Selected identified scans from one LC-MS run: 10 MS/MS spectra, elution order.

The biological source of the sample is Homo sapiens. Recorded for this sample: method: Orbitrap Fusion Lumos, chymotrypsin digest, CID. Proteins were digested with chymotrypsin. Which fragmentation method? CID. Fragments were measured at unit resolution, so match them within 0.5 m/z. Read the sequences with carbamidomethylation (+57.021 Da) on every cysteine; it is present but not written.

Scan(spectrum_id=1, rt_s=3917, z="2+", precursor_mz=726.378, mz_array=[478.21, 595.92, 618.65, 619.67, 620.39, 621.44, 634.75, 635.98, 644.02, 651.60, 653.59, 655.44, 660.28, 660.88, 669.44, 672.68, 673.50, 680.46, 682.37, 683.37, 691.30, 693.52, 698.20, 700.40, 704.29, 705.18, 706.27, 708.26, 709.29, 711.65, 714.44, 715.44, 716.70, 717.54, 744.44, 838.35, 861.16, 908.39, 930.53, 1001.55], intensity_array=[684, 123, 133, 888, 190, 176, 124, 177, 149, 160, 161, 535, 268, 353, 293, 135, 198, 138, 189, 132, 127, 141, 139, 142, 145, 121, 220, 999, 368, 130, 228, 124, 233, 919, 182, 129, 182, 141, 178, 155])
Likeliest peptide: GGTKSISISVAGGGGGF
How sure: high
Runners-up: -
Organism: Homo sapiens; Neutral mass: 1450.741 Da
Fragment annotation: y15 2+ = 669.44 | y9 = 708.26 | y9 iso1 = 709.29 | parent-H2O 2+ = 717.54 | b8 = 744.44 | y11 = 908.39 | b10 = 930.53 | b11 = 1001.55

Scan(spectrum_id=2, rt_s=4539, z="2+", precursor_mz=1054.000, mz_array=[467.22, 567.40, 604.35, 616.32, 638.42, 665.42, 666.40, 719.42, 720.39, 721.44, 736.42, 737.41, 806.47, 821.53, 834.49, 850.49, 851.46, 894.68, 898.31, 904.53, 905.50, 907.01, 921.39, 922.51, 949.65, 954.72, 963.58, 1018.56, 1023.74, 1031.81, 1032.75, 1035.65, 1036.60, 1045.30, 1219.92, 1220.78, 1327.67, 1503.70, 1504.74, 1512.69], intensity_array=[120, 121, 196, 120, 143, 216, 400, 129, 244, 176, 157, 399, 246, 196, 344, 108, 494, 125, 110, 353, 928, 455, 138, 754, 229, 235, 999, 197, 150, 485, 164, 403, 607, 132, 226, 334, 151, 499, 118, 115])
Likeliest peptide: HLESHPPGPFEVNAEGNLY
How sure: fairly high
Runners-up: -
Organism: Homo sapiens; Neutral mass: 2105.985 Da
Fragment annotation: b4 = 467.22 | b5 = 604.35 | y6 = 666.40 | b17 2+ = 907.01 | b18 2+ = 963.58 | parent-H2O 2+ = 1045.30 | b12 = 1327.67 | y14 = 1503.70 | y14 iso1 = 1504.74 | b14 = 1512.69

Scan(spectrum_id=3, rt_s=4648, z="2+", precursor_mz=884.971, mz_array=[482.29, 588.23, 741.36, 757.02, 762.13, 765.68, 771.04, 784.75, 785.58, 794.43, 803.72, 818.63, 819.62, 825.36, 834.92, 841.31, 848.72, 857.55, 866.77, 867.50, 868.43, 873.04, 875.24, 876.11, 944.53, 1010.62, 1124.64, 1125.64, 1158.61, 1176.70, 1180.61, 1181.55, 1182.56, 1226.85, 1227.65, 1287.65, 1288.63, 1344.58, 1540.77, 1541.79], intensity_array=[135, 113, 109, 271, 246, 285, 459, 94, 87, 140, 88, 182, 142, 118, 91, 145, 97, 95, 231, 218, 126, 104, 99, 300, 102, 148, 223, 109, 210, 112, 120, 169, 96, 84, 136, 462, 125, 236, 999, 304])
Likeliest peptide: VETTDVNGKTLEGPVPL
How sure: fairly high
Runners-up: -
Organism: Homo sapiens; Neutral mass: 1767.927 Da
Fragment annotation: y5 = 482.29 | b7-H2O = 741.36 | y15 2+ or b15 2+ = 771.04 | y8 = 825.36 | parent-H2O 2+ = 876.11 | b9 = 944.53 | y10 = 1010.62 | y11 = 1124.64 | y11 iso1 = 1125.64 | b11 = 1158.61 | b12 = 1287.65 | b12 iso1 = 1288.63 | b13 = 1344.58 | y15 = 1540.77 | y15 iso1 = 1541.79

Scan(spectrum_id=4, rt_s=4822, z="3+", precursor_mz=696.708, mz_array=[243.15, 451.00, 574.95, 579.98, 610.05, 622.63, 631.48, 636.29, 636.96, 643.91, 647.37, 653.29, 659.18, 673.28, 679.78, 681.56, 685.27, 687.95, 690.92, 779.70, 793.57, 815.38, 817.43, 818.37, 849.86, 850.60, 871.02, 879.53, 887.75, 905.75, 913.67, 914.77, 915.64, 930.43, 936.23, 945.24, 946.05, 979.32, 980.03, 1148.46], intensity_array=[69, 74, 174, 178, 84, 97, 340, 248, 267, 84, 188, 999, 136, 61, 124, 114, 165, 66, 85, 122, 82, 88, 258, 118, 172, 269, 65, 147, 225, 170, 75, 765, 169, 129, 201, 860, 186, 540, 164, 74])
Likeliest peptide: AKDSEKLKEEIGKELEEL
How sure: high
Runners-up: -
Organism: Homo sapiens; Neutral mass: 2087.102 Da
Fragment annotation: y2-H2O = 243.15 | b8 2+ = 451.00 | b10 2+ = 579.98 | b16 3+ = 610.05 | b11 2+ = 636.29 | b17 3+ = 653.29 | b6 or y11 2+ = 659.18 | y17 3+ = 673.28 | parent-H2O 3+ = 690.92 | y13 2+ = 779.70 | b14 2+ = 793.57 | y7 = 817.43 | y7 iso1 = 818.37 | b15 2+ = 849.86 | y15 2+ = 887.75 | b16 2+ = 914.77 | y8 = 930.43 | y16 2+ = 945.24 | b17 2+ = 979.32

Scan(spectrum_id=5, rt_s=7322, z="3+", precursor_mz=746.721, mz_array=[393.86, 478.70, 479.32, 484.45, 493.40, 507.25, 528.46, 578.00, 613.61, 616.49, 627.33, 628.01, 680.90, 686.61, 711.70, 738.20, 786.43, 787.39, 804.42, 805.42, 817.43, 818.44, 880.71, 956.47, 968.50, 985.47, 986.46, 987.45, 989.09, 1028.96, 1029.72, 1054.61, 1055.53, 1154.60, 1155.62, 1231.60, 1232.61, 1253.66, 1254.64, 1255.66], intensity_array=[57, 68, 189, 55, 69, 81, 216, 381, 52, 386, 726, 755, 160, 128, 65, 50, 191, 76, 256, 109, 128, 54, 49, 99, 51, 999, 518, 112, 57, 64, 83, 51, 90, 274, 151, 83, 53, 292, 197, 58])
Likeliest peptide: VVPVAGSCVVDAVPAPGPSPSLY
How sure: fairly high
Runners-up: -
Organism: Homo sapiens; Neutral mass: 2237.141 Da
Fragment annotation: y4 = 479.32 | b12 2+ = 578.00 | b13 2+ = 627.33 | y8 = 817.43 | y8 iso1 = 818.44 | b19 2+ = 880.71 | b10 = 968.50 | y10 = 985.47 | y10 iso1 = 986.46 | b22 2+ = 1028.96 | a11 = 1055.53 | b12 = 1154.60 | b13 = 1253.66 | b13 iso1 = 1254.64

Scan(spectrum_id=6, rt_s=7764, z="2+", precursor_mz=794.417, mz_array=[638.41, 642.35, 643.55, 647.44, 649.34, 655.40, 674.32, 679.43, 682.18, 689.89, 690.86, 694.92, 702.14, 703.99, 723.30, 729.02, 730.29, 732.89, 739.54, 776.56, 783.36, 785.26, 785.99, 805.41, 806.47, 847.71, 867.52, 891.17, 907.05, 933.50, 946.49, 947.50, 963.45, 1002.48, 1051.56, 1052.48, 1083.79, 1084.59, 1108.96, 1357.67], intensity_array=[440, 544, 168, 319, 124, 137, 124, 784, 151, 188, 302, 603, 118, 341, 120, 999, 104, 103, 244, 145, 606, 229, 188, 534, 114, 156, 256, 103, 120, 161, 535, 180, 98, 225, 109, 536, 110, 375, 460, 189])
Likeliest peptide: LVDVDLQYPQDAVL
How sure: fairly high
Runners-up: -
Organism: Homo sapiens; Neutral mass: 1586.819 Da
Fragment annotation: y6 = 642.35 | b6 = 655.40 | b7 = 783.36 | parent-H2O 2+ = 785.26 | y7 = 805.41 | y7 iso1 = 806.47 | y8 = 933.50 | b8 = 946.49 | b8 iso1 = 947.50 | b12 = 1357.67

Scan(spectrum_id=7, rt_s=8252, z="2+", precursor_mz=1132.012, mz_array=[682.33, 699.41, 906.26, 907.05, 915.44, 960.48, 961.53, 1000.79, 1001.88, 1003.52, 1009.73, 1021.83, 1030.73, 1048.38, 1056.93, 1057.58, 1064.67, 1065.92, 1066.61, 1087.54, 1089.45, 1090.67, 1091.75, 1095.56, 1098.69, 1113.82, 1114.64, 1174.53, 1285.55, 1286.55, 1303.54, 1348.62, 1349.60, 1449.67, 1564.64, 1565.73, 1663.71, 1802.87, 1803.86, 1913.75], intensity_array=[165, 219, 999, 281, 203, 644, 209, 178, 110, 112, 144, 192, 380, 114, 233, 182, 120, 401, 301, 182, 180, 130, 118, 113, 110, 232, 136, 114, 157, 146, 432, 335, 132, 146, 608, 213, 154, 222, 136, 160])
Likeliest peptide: ADNWLVDTGDSEPQSQGLSPF
How sure: fairly high
Runners-up: -
Organism: Homo sapiens; Neutral mass: 2262.009 Da
Fragment annotation: b6-NH3 = 682.33 | b6 = 699.41 | b8 = 915.44 | y9 = 960.48 | y9 iso1 = 961.53 | b10 = 1087.54 | y10 = 1089.45 | b11 = 1174.53 | b12-H2O = 1285.55 | b12 = 1303.54 | y13 = 1348.62 | y13 iso1 = 1349.60 | y14 = 1449.67 | y15 = 1564.64 | y15 iso1 = 1565.73 | y16 = 1663.71 | b18 = 1913.75

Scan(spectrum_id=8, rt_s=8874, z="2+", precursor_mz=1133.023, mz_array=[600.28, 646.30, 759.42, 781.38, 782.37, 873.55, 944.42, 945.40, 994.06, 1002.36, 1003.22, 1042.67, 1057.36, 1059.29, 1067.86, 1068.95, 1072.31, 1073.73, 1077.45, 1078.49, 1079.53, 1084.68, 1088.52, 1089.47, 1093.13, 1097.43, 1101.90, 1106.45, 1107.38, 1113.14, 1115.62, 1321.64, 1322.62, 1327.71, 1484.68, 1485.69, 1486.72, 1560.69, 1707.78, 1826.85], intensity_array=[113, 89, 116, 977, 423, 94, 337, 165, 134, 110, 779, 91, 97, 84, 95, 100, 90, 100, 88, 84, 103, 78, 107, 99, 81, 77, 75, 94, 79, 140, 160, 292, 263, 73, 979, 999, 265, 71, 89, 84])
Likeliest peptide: IISMFEDDKELYPMIEEY
How sure: fairly high
Runners-up: -
Organism: Homo sapiens; Neutral mass: 2264.031 Da
Fragment annotation: y6 = 781.38 | y6 iso1 = 782.37 | y7 = 944.42 | y7 iso1 = 945.40 | b17 2+ = 1042.67 | y8 = 1057.36 | b9 = 1079.53 | b11 = 1321.64 | b11 iso1 = 1322.62 | b12 = 1484.68 | b12 iso1 = 1485.69

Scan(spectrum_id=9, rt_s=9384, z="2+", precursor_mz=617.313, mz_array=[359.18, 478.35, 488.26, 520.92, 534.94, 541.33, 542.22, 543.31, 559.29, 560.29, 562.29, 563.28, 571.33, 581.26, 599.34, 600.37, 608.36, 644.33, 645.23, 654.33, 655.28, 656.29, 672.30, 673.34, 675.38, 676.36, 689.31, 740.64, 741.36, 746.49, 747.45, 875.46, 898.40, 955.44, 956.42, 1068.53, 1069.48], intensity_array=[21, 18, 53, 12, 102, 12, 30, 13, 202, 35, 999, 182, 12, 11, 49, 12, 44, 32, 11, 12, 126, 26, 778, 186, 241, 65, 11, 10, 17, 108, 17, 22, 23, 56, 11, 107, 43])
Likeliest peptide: NMLEALPEGLF
How sure: high
Runners-up: -
Organism: Homo sapiens; Neutral mass: 1232.611 Da
Fragment annotation: b3 = 359.18 | b4 = 488.26 | b5-NH3 = 542.22 | b5-NH3 iso1 = 543.31 | b5 = 559.29 | b5 iso1 = 560.29 | y5 = 562.29 | y5 iso1 = 563.28 | parent-H2O 2+ = 608.36 | a6 = 644.33 | b6-H2O = 654.33 | b6-NH3 = 655.28 | b6-NH3 iso1 = 656.29 | b6 = 672.30 | b6 iso1 = 673.34 | y6 = 675.38 | y6 iso1 = 676.36 | y7 = 746.49 | y7 iso1 = 747.45 | y8 = 875.46 | b8 = 898.40 | b9 = 955.44 | b9 iso1 = 956.42 | b10 = 1068.53 | b10 iso1 = 1069.48

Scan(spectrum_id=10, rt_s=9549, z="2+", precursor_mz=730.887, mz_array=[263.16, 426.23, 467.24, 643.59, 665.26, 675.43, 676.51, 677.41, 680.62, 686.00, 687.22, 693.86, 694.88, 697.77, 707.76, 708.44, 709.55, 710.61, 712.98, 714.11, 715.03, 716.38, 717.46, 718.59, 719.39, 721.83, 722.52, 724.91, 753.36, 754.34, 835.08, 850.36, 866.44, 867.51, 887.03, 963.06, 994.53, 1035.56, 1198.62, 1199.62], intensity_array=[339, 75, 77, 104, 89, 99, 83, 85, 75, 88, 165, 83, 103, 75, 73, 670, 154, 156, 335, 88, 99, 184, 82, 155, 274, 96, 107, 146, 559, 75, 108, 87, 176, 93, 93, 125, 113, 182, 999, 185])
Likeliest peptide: [Gln->pyro-Glu]-QLEIKIPETYPF
How sure: high
Runners-up: -
Organism: Homo sapiens; Neutral mass: 1459.759 Da
Fragment annotation: y2 = 263.16 | y3 = 426.23 | b4 = 467.24 | y11 2+ = 675.43 | b6 = 708.44 | b6 iso1 = 709.55 | parent-H2O 2+ = 721.83 | y6 = 753.36 | y6 iso1 = 754.34 | y7 = 866.44 | y7 iso1 = 867.51 | y8 = 994.53 | b9 = 1035.56 | b10 = 1198.62 | b10 iso1 = 1199.62